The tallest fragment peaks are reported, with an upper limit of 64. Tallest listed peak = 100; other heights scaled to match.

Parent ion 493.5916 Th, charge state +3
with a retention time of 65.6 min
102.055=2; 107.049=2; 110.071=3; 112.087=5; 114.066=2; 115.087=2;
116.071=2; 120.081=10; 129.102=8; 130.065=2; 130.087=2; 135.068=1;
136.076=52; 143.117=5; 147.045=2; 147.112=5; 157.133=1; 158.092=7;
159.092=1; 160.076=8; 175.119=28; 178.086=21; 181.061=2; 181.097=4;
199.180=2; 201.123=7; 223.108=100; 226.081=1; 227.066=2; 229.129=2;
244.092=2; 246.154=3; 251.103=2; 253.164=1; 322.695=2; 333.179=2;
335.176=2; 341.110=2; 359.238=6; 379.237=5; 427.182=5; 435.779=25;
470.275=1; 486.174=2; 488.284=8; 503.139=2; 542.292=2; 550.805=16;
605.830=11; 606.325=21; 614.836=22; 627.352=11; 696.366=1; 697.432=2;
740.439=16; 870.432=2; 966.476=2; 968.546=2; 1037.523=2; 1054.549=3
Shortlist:
1) SYQDDIIRELAR, probability 0.99
Elemental formula: C63H103N19O22
Monoisotopic mass: 1477.7525 Da
Error: +0.3 ppm
Explained intensity: 74%
Bond coverage: 10 of 11
Interpreted peaks:
m/z 102.055: imm. E
m/z 112.087: imm. R-NH3
m/z 136.076: imm. Y
m/z 158.092: y1-NH3
m/z 175.119: y1
m/z 223.108: a2
m/z 229.129: y2-NH3
m/z 244.092: internal-QD
m/z 246.154: y2
m/z 251.103: b2
m/z 322.695: y5++
m/z 359.238: y3
m/z 379.237: y6++
m/z 435.779: y7++
m/z 470.275: y4-H2O
m/z 488.284: y4
m/z 542.292: y9-NH3++
m/z 550.805: y9++
m/z 605.830: y10-H2O++
m/z 606.325: y10-NH3++
m/z 614.836: y10++
m/z 627.352: y5-NH3
m/z 696.366: y11++
m/z 740.439: y6-NH3
m/z 968.546: y8-NH3

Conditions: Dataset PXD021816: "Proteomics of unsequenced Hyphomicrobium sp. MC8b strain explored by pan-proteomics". Sample from Hyphomicrobium sp. MC8b. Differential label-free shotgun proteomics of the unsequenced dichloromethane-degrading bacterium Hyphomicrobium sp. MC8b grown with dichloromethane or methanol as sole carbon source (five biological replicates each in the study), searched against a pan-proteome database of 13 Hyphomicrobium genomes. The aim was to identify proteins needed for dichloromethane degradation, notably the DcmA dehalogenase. Conditions of this sample: strain: MC8b; material: cells; medium: mineral minimal medium; time: exponential phase; genome: PRJEB40967. Proteolysis: trypsin. Spectrometer: Q Exactive HF.